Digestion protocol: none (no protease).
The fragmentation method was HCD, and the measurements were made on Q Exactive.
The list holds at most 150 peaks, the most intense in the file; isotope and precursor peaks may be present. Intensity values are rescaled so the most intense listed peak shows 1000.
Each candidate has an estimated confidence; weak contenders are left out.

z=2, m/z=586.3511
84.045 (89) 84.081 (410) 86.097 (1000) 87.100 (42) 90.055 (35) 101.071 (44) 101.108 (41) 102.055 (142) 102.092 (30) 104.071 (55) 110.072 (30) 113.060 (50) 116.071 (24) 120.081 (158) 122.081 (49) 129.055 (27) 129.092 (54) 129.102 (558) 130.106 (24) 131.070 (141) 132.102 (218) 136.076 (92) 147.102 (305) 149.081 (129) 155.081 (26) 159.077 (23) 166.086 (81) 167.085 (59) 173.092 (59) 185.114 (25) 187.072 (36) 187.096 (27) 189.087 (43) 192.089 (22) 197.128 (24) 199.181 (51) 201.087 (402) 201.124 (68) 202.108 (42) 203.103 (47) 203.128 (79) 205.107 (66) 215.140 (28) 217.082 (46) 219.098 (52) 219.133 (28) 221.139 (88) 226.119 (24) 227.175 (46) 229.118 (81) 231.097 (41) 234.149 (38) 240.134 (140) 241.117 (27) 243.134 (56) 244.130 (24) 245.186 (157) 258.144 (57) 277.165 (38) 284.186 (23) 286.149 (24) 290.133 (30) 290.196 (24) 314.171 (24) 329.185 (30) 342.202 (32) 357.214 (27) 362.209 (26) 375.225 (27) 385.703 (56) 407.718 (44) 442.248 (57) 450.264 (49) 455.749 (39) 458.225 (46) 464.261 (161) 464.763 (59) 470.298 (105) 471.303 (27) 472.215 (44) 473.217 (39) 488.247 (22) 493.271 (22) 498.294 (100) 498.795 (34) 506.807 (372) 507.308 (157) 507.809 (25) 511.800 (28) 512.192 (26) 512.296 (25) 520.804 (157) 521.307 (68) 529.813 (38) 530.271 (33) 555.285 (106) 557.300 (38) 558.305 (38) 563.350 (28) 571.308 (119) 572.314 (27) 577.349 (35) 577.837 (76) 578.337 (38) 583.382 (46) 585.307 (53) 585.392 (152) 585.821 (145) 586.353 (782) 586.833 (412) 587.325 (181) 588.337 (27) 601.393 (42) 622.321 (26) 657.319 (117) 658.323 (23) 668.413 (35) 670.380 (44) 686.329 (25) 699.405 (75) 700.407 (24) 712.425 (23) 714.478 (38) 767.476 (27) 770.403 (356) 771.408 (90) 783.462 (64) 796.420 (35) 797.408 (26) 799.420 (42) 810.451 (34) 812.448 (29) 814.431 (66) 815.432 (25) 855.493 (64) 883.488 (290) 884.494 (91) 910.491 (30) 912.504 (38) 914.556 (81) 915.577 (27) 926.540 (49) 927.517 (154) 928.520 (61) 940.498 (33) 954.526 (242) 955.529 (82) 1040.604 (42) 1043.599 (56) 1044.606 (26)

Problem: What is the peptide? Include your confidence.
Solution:
1. KEAELKDLLL	confident

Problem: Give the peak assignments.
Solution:
- imm E-H2O, 84.045
- imm K-NH3, 84.081
- imm L/I, 86.097
- imm L/I isotope, 87.100
- a1, 101.108
- imm E, 102.055
- y1, 132.102
- y2-H2O, 227.175
- b2-H2O, 240.134
- b2-NH3, 241.117
- y2, 245.186
- b2, 258.144
- internal AEL, 314.171
- b3, 329.185
- internal DLL, 342.202
- internal LKD, 357.214
- b7++, 407.718
- b8-NH3++, 455.749
- b4, 458.225
- b8++, 464.261
- b8++ isotope, 464.763
- internal LKDL, 470.298
- internal LKDL isotope, 471.303
- b9-H2O++, 511.800
- b9++, 520.804
- b9++ isotope, 521.307
- b5, 571.308
- b5 isotope, 572.314
- precursor-H2O++, 577.349
- precursor-NH3++, 577.837
- precursor-NH3++ isotope, 578.337
- y5-H2O, 583.382
- precursor++, 586.353
- y5, 601.393
- b6, 699.405
- b6 isotope, 700.407
- y6, 714.478
- b7-H2O, 796.420
- b7-NH3, 797.408
- b7, 814.431
- b7 isotope, 815.432
- b8-NH3, 910.491
- y8, 914.556
- b8, 927.517
- b8 isotope, 928.520
- b9, 1040.604
- y9, 1043.599
- y9 isotope, 1044.606

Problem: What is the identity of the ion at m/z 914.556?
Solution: m/z 914.556 is assigned as y8, that is, the last 8 residues (AELKDLLL), charge 1+.

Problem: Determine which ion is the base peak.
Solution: The peak at m/z 86.097 comes from imm L/I, that is, the immonium ion of leucine or isoleucine.

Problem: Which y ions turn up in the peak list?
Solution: y1, y2, y5, y6, y8 and y9.